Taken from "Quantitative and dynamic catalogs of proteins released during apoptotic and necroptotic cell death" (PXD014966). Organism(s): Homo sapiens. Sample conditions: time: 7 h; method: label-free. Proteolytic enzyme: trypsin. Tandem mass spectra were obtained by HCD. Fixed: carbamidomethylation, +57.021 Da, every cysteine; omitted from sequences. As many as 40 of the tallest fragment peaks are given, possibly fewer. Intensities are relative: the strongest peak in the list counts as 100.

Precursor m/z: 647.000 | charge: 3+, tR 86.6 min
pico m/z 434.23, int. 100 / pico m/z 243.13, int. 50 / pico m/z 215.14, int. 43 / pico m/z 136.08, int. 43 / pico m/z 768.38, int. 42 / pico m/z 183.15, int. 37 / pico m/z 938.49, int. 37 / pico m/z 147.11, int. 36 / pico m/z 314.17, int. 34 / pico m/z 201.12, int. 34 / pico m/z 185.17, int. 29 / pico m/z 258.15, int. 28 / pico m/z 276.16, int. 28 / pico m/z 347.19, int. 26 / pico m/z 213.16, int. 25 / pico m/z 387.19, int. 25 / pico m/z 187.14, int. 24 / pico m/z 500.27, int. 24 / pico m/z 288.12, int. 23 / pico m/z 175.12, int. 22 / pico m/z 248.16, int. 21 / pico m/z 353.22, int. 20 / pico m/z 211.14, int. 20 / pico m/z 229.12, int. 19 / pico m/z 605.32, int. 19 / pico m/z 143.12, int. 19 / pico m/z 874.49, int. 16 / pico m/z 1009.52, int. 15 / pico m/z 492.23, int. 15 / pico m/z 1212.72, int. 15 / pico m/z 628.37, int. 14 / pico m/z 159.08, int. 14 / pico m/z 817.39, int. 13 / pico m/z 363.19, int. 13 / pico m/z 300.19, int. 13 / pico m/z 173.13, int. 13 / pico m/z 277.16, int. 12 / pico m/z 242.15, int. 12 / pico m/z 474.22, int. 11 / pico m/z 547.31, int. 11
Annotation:
m/z 147.11: y1
m/z 248.16: y2
m/z 363.19: y3
m/z 492.23: y4
m/z 605.32: y5
m/z 768.38: y6
m/z 938.49: y8
m/z 1009.52: y9
m/z 215.14: b2
m/z 817.39: b8
m/z 474.22: y4-H2O
m/z 187.14: a2
m/z 242.15: LAG internal
m/z 136.08: imm. Y
Shortlist:
1. TLLQGSGCLAGIYLEDTK 99%
Mods: only the fixed ones; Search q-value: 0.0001; Species: Homo sapiens; Residues the ladder does not order: T1-L2, L3-C8, G11-I12